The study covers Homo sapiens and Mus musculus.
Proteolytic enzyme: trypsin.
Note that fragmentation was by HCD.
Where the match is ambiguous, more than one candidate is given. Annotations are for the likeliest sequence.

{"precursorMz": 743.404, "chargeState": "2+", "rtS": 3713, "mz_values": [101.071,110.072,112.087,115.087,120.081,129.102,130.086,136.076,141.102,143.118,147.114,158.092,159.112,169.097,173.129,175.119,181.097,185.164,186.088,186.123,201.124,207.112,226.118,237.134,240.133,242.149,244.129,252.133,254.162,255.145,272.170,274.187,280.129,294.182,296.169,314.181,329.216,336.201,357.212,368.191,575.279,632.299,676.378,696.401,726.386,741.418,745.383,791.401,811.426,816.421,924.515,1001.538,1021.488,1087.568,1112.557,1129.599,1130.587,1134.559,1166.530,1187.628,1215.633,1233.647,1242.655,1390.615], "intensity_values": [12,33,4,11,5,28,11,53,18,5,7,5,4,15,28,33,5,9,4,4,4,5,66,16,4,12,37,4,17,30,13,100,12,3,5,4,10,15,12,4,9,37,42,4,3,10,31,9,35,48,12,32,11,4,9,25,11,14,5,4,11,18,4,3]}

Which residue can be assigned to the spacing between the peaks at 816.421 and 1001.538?
A residue mass of 185.116, that of lysine (K) with carbamidomethylation, matches the observed gap of 185.117.

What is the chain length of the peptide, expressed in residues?
Peptide length = 14 residues.

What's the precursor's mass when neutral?
Result 1484.793 Da; calc: (m/z − 1.00728) × 2.

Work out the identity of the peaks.
175.119 = y1 +R, 274.187 = y2 +V, 575.279 = y5 +GED, 632.299 = y6 +G, 745.383 = y7 +L, 816.421 = y8 +A, 1001.538 = y9 +K(+57.02), 1129.599 = y10 +Q, 244.129 = b3 +GSV, 357.212 = b4 +I, 741.418 = b7 +QK(+57.02)A, 158.092 = y1-17, 226.118 = b3-18, 329.216 = a4, 242.149 = internal-IQ, 314.181 = internal-QK(+57.02), 101.071 = immonium Q, 112.087 = immonium R-17

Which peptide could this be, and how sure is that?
{"GSVIQK(+57.02)ALGGEDVR": 0.90}

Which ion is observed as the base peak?
Identity of m/z 274.187: y2 - the last 2 residues (VR), charge 1+.

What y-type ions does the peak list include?
y1, y2, y5, y6, y7, y8, y9 and y10.

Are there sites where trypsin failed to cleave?
The peptide contains none.

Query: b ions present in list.
b3, b4 and b7.